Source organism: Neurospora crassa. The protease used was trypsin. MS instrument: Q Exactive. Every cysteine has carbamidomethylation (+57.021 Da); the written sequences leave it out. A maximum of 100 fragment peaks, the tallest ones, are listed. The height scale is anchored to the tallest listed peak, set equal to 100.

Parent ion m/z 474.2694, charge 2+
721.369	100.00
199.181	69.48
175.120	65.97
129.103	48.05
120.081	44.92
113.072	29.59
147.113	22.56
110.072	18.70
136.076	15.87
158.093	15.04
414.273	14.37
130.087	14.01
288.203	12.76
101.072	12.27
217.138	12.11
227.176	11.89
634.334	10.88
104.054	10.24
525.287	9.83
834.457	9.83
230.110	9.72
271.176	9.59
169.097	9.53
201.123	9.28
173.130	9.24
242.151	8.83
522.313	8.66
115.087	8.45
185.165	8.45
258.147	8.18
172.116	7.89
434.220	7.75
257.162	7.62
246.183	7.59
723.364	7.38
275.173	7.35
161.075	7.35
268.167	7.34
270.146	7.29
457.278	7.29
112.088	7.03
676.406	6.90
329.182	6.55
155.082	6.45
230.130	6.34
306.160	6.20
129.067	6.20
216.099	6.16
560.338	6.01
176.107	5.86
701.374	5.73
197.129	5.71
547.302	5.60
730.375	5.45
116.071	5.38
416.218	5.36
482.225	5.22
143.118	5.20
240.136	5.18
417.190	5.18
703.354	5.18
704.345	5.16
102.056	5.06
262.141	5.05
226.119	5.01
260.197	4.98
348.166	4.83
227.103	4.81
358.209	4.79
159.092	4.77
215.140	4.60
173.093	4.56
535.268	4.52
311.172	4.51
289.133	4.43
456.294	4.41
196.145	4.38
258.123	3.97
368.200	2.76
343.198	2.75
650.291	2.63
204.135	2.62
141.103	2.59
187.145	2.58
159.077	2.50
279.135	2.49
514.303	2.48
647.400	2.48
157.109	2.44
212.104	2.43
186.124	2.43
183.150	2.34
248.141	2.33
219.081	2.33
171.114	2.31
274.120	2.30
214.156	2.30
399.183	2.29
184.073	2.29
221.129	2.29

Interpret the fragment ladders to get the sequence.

The precursor's neutral mass is 946.524 Da, given m/z 474.2694 and charge 2+.

y series, C-terminal end first, starting from the mass of water plus a proton (19.018):
y1 175.120: +156.102 = R
y2 306.160: +131.040 = M
y3 434.220: +128.060 = Q
y4 547.302: +113.082 = L/I
y5 634.334: +87.032 = S
y6 721.369: +87.035 = S
y7 834.457: +113.088 = L/I
Difference between MH+ and the last y ion: 113.07 = L/I

This spectrum was matched to LISSLQMR, which has a computed mass of 946.527 Da. The masses do not tell L from I, so that choice is not read from the ladders.

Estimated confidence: firm, 99%
Fragment ions: immonium Q at 101.072; immonium M at 104.054; immonium R-NH3 at 112.088; y1-H2O at 157.109; y1-NH3 at 158.093; y1 at 175.120; a2 at 199.181; b2 at 227.176; y2-NH3 at 289.133; y2 at 306.160; int(SLQ-H2O) at 311.172; int(SLQ) at 329.182; int(SSLQ) at 416.218; y3-NH3 at 417.190; y3 at 434.220; y4 at 547.302; y5 at 634.334; y6-H2O at 703.354; y6-NH3 at 704.345; y6 at 721.369; y7 at 834.457